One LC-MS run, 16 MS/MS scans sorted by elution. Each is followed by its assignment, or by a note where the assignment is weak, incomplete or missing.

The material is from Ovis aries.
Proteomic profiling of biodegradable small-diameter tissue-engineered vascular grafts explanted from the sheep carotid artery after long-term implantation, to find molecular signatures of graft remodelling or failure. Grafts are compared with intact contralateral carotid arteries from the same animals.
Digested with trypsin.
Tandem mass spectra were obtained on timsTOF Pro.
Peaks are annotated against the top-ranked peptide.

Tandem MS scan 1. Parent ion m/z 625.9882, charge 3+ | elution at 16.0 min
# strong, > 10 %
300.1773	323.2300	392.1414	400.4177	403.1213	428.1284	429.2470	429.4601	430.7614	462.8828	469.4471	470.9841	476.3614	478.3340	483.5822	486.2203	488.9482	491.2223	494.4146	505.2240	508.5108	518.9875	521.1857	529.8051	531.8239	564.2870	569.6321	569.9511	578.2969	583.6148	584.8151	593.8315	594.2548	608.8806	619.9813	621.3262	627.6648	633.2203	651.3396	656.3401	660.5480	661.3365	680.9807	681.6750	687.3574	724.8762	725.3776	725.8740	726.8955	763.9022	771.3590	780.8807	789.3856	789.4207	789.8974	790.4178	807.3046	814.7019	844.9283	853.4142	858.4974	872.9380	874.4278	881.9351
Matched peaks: 429.2470 y7²⁺, 593.8315 y10²⁺, 651.3396 y11²⁺, 724.8762 y12²⁺, 789.3856 y13²⁺, 853.4142 y14²⁺, 881.9351 y15²⁺, 584.8151 y10-H2O²⁺, 780.8807 y13-NH3²⁺, 872.9380 y15-H2O²⁺, 619.9813 prec-H2O³⁺, 521.1857 internal-EFDE
Match: LGQEFDEVTPDDRKVK [90%]
Molecular formula: C81H130N22O29 | Monoisotopic mass: 1874.9374 Da | Share of listed intensity explained: 24% | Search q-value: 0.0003

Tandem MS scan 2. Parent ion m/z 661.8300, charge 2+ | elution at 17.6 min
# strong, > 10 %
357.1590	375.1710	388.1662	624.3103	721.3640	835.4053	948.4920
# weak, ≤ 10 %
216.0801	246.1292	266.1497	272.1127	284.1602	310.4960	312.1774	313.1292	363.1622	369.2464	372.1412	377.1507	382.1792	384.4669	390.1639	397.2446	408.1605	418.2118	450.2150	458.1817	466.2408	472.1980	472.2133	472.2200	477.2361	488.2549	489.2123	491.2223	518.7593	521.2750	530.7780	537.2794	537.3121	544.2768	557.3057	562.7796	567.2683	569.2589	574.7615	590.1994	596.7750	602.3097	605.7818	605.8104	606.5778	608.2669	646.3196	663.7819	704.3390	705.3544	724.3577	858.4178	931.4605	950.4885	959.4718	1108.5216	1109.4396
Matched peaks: 466.2408 y3, 537.2794 y4, 624.3103 y5, 721.3640 y6, 835.4053 y7, 418.2118 y7²⁺, 948.4920 y8, 1108.5216 y9, 375.1710 b3, 488.2549 b4, 704.3390 y6-NH3, 931.4605 y8-NH3, 596.7750 y10-NH3²⁺, 357.1590 b3-H2O, 388.1662 internal-C[Carbamidomethyl]LN, 489.2123 internal-TC[Carbamidomethyl]LN
Match: ITC[Carbamidomethyl]LNPSAYQR [99%]
Molecular formula: C56H91N17O18S | Monoisotopic mass: 1321.6449 Da | Share of listed intensity explained: 65% | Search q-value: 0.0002 | Taxon: Ovis aries

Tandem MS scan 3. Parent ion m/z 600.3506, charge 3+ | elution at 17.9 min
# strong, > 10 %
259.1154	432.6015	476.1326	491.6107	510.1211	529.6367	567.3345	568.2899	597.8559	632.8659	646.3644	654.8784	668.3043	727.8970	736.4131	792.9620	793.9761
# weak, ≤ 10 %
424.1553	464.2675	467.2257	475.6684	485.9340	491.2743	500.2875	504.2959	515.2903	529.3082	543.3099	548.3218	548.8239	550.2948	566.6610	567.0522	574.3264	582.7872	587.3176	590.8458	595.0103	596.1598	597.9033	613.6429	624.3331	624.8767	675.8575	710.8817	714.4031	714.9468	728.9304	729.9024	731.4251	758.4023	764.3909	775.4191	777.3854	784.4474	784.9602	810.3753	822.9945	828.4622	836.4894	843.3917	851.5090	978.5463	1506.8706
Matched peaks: 548.3218 y10²⁺, 597.8559 y11²⁺, 654.8784 y12²⁺, 736.4131 y13²⁺, 491.2743 y13³⁺, 792.9620 y14²⁺, 728.9304 b13²⁺, 836.4894 y8-NH3, 646.3644 y12-NH3²⁺, 727.8970 y13-NH3²⁺, 784.4474 y14-NH3²⁺, 587.3176 b5-H2O, 543.3099 b9-NH3²⁺, 548.8239 y10²⁺+i
Match: TLIYNVNKRPSGIPAR [90%]
Molecular formula: C80H135N25O22 | Monoisotopic mass: 1798.0214 Da | Share of listed intensity explained: 45% | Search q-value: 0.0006

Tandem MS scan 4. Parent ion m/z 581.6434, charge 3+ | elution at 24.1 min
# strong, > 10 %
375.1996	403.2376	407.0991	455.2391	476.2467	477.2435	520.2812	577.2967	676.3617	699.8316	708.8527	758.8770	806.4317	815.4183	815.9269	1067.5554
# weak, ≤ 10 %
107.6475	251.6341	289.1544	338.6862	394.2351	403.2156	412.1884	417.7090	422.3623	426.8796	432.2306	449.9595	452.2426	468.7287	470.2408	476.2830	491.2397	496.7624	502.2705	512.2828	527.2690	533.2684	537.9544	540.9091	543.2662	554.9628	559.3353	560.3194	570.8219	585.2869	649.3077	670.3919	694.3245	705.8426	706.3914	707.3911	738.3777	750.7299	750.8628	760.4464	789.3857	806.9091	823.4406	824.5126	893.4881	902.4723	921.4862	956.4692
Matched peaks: 375.1996 y3, 476.2467 y4, 577.2967 y5, 289.1544 y5²⁺, 676.3617 y6, 338.6862 y6²⁺, 823.4406 y7, 758.8770 y13²⁺, 815.4183 y14²⁺, 670.3919 b6, 1067.5554 b9, 403.2156 y7-H2O²⁺, 699.8316 y12-NH3²⁺, 806.9091 y14-NH3²⁺, 902.4723 b8-H2O
Match: ILTERGYSFVTTAER [99%]
Molecular formula: C77H123N21O25 | Monoisotopic mass: 1741.8999 Da | Share of listed intensity explained: 46% | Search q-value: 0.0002

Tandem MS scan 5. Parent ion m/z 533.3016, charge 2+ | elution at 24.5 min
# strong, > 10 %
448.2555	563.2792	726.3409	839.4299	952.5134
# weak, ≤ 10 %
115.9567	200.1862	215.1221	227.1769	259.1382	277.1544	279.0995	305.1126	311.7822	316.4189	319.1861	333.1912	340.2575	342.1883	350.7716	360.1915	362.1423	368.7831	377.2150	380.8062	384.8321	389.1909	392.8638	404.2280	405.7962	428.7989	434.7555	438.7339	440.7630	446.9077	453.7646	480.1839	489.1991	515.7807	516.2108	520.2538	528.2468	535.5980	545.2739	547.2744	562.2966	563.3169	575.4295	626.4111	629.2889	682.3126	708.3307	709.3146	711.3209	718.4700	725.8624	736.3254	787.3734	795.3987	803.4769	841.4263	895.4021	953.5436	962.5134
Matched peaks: 726.3409 y6, 839.4299 y7, 952.5134 y8, 227.1769 b2, 340.2575 b3, 708.3307 y6-H2O, 709.3146 y6-NH3
Match: LILHPESEK [65%]

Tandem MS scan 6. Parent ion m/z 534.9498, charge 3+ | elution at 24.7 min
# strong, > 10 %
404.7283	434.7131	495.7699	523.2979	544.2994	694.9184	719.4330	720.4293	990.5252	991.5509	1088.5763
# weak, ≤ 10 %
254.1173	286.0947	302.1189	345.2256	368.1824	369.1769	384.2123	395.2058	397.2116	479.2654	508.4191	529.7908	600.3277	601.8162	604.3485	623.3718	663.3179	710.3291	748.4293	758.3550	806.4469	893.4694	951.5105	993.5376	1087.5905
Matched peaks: 395.2058 y3, 523.2979 y4, 719.4330 y6, 806.4469 y7, 893.4694 y8, 990.5252 y9, 495.7699 y9²⁺, 1087.5905 y10, 544.2994 y10²⁺, 601.8162 y11²⁺, 369.1769 internal-PPSS
Match: ITWDPPSSPVKGYR [99%]
Molecular formula: C74H111N19O21 | Monoisotopic mass: 1601.8202 Da | Share of listed intensity explained: 58% | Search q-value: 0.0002

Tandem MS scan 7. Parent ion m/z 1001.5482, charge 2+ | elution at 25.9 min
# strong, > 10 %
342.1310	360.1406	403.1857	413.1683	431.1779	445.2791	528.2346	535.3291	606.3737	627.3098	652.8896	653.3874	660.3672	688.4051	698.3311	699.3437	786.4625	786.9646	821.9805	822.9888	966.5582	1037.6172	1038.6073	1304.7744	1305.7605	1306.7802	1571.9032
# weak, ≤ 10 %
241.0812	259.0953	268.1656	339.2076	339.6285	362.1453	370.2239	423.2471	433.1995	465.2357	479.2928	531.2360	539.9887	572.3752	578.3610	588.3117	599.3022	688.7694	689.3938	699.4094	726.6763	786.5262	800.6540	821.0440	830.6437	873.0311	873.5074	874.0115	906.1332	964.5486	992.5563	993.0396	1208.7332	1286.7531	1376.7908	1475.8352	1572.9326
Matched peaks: 572.3752 y5, 966.5582 y9, 1037.6172 y10, 1304.7744 y13, 652.8896 y13²⁺, 688.4051 y14²⁺, 1571.9032 y16, 786.4625 y16²⁺, 821.9805 y17²⁺, 259.0953 b2, 360.1406 b3, 431.1779 b4, 528.2346 b5, 627.3098 b6, 698.3311 b7, 1286.7531 y13-H2O, 241.0812 b2-H2O, 342.1310 b3-H2O, 413.1683 b4-H2O, 403.1857 a4, 599.3022 a6, 992.5563 prec-H2O²⁺, 993.0396 prec-NH3²⁺, 268.1656 internal-APV, 653.3874 y13²⁺+i, 786.9646 y16²⁺+i
Match: [Acetyl]-SETAPVAPAVAPPAEKTPVK [90%]
Molecular formula: C90H148N22O29 | Monoisotopic mass: 2001.0783 Da | Share of listed intensity explained: 62% | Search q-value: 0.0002

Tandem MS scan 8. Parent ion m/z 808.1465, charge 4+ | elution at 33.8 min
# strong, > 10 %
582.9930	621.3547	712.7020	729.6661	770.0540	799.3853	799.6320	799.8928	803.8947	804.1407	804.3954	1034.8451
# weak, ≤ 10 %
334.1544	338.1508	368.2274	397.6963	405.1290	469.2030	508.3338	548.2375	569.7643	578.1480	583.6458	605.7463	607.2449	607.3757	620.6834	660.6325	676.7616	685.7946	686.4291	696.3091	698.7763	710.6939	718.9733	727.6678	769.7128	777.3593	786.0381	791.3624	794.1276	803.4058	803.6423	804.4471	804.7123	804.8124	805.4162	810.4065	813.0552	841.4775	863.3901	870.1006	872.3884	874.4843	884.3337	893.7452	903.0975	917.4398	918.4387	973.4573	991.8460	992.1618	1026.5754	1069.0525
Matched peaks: 607.3757 y5, 841.4775 y7, 1026.5754 y9, 582.9930 y15³⁺, 620.6834 y16³⁺, 769.7128 y20³⁺, 397.6963 b7²⁺, 548.2375 b10²⁺, 469.2030 b4-H2O, 607.2449 b5-NH3, 777.3593 b7-NH3, 676.7616 b12-H2O²⁺, 803.6423 prec-H2O⁴⁺, 803.8947 prec-NH3⁴⁺, 770.0540 y20³⁺+i, 804.1407 prec-NH3⁴⁺+i, 804.3954 prec-NH3⁴⁺+2i
Match: QQTEHAVEGDC[Carbamidomethyl]DIHVLKQDGQFSVLFTK [90%]
Molecular formula: C140H217N39O47S | Monoisotopic mass: 3228.5510 Da | Share of listed intensity explained: 49% | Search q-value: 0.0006

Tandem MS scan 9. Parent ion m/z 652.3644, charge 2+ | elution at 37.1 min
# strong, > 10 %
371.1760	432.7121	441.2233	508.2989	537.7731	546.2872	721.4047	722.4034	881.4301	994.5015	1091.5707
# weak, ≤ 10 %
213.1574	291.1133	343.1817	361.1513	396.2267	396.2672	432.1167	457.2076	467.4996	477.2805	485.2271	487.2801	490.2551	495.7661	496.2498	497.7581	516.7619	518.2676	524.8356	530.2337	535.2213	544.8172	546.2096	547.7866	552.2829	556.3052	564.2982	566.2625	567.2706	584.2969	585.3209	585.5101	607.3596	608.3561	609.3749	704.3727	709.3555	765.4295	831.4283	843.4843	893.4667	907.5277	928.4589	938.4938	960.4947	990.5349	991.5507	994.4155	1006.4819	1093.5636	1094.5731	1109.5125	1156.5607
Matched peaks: 607.3596 y5, 721.4047 y6, 881.4301 y7, 441.2233 y7²⁺, 994.5015 y8, 497.7581 y8²⁺, 1091.5707 y9, 546.2872 y9²⁺, 213.1574 b2, 704.3727 y6-NH3, 432.7121 y7-NH3²⁺, 537.7731 y9-NH3²⁺, 371.1760 internal-PLC[Carbamidomethyl]
Match: LVPLC[Carbamidomethyl]NVLYGR [99%]
Molecular formula: C59H98N16O15S | Monoisotopic mass: 1302.7118 Da | Share of listed intensity explained: 53% | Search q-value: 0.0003

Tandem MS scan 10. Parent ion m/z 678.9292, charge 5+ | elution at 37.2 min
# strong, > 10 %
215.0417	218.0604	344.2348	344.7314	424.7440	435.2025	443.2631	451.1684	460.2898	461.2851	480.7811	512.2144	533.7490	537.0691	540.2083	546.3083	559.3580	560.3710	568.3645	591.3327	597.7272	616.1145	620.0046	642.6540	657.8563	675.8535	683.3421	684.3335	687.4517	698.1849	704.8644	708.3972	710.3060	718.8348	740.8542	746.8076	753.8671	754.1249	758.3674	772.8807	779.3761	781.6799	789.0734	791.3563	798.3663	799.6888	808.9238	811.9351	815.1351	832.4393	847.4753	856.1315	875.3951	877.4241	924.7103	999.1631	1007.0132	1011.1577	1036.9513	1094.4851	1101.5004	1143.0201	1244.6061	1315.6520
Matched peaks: 460.2898 y4, 559.3580 y5, 687.4517 y6, 344.2348 y6²⁺, 847.4753 y7, 480.7811 y8²⁺, 704.8644 y12²⁺, 811.9351 y14²⁺, 443.2631 y4-NH3, 1244.6061 y11-NH3
Match: TC[Carbamidomethyl]VADESHAGC[Carbamidomethyl]DKSLHTLFGDELC[Carbamidomethyl]KVATLR [60%]

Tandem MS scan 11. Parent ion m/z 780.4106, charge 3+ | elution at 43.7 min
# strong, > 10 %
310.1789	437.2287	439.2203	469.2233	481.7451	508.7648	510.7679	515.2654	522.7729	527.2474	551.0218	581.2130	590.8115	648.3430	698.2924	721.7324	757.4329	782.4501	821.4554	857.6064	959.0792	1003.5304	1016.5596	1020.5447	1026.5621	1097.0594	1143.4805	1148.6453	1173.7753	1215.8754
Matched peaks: 310.1789 y2, 439.2203 y3, 1020.5447 y8, 510.7679 y8²⁺, 648.3430 y10²⁺, 1026.5621 y16²⁺, 522.7729 b9²⁺, 1097.0594 b18²⁺, 527.2474 b5-H2O
Match: SAEKEISLWFKPEELIEYK [90%]
Molecular formula: C110H167N23O33 | Monoisotopic mass: 2338.2097 Da | Share of listed intensity explained: 36% | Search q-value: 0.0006 | Taxon: Ovis aries

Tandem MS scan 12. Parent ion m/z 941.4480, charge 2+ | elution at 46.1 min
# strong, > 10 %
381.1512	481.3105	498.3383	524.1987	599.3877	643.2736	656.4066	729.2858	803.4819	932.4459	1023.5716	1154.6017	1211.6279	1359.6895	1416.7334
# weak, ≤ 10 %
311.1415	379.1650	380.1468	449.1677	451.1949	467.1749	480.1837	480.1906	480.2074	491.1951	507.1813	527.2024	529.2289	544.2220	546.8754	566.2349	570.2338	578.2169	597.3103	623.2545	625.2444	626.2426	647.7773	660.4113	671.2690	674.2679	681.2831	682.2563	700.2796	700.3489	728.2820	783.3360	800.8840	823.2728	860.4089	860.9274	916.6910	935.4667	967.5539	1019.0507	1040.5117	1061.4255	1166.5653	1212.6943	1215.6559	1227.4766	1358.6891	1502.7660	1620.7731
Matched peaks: 498.3383 y4, 599.3877 y5, 656.4066 y6, 803.4819 y7, 1023.5716 y9, 1154.6017 y10, 1211.6279 y11, 1358.6891 y12, 1502.7660 y14, 380.1468 b3, 467.1749 b4, 524.1987 b5, 671.2690 b6, 728.2820 b7, 481.3105 y4-NH3, 597.3103 y11-H2O²⁺, 800.8840 y15-NH3²⁺, 449.1677 b4-H2O, 643.2736 a6, 932.4459 prec-H2O²⁺, 311.1415 internal-YF
Match: YTDSGFGMGYFGTPLIR [99%]
Molecular formula: C87H124N20O25S | Monoisotopic mass: 1880.8767 Da | Share of listed intensity explained: 61% | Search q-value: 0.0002

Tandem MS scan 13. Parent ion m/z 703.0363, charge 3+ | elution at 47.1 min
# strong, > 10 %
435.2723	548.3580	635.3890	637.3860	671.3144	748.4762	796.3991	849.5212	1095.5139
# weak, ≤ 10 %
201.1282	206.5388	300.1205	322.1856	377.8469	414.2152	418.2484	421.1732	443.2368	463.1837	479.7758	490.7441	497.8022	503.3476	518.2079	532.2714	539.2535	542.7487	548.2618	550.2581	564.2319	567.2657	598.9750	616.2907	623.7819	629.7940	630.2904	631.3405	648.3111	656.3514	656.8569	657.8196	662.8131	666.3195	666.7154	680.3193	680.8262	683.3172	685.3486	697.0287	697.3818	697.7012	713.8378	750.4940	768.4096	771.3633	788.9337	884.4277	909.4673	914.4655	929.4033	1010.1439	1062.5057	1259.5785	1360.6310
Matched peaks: 322.1856 y2, 435.2723 y3, 548.3580 y4, 635.3890 y5, 748.4762 y6, 849.5212 y7, 656.3514 y11²⁺, 414.2152 b3, 683.3172 b6, 796.3991 b7, 490.7441 b9²⁺, 1095.5139 b10, 548.2618 b10²⁺, 629.7940 b11²⁺, 680.3193 b12²⁺, 418.2484 y3-NH3, 539.2535 b10-H2O²⁺, 671.3144 b12-H2O²⁺, 771.3633 b14-H2O²⁺, 768.4096 a7, 697.0287 prec-H2O³⁺, 300.1205 internal-PSD, 463.1837 internal-PSDY, 564.2319 internal-PSDYT
Match: YLHPDGLPSDYTISILFR [99%]
Molecular formula: C99H147N23O28 | Monoisotopic mass: 2106.0786 Da | Share of listed intensity explained: 65% | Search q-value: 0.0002

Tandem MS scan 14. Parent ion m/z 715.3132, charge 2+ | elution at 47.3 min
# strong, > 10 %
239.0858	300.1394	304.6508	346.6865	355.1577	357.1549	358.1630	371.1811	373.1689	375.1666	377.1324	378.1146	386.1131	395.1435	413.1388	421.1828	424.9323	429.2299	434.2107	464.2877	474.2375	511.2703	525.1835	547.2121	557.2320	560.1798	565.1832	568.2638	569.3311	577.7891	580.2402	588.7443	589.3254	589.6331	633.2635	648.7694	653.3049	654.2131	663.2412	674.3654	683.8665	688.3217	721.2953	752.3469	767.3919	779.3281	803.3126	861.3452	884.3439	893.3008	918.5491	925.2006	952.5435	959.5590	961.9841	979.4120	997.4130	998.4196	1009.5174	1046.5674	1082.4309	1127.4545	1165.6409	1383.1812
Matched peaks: 434.2107 y4, 375.1666 b4, 474.2375 b5, 1127.4545 b10, 663.2412 y6-NH3, 357.1549 b4-H2O
Match: MVGSVEFDMMNAV [90%]
Molecular formula: C60H96N14O20S3 | Monoisotopic mass: 1428.6087 Da | Share of listed intensity explained: 11% | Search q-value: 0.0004

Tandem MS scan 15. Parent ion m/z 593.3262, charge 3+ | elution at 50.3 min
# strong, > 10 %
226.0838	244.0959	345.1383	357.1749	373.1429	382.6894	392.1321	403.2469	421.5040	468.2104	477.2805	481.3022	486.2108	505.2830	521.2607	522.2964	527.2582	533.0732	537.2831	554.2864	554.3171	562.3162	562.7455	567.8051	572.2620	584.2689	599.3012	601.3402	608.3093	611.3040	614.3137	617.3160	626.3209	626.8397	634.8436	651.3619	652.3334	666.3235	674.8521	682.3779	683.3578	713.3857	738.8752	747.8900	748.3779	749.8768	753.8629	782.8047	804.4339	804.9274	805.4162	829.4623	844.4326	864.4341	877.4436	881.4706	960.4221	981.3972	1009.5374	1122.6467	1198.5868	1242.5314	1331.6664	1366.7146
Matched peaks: 522.2964 y4, 881.4706 y7, 1009.5374 y8, 505.2830 y8²⁺, 1122.6467 y9, 683.3578 y11²⁺, 747.8900 y12²⁺, 804.4339 y13²⁺, 382.6894 y6-H2O²⁺, 864.4341 y7-NH3, 674.8521 y11-NH3²⁺, 738.8752 y12-H2O²⁺
Match: GLLENELKVMEEFVK [90%]
Molecular formula: C80H132N18O25S | Monoisotopic mass: 1776.9332 Da | Share of listed intensity explained: 25% | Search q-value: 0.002

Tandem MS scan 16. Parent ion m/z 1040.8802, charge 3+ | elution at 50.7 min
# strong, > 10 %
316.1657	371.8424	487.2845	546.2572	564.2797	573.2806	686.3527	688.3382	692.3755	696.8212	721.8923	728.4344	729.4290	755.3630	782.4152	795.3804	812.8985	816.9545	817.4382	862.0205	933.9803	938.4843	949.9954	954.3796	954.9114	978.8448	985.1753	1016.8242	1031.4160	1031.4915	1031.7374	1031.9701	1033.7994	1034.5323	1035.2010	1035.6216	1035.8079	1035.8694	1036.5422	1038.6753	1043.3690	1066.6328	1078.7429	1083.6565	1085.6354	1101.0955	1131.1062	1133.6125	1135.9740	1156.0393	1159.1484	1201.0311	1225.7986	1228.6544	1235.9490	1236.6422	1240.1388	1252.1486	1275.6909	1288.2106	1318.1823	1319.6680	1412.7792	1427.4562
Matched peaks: 487.2845 y5, 728.4344 y7, 1083.6565 y10, 816.9545 y14²⁺, 546.2572 b5, 688.3382 b13²⁺, 1066.6328 y10-NH3, 1035.2010 prec-NH3³⁺
Match: IGNNFMDGLKDGIILC[Carbamidomethyl]EFINKLQPGSVK [60%]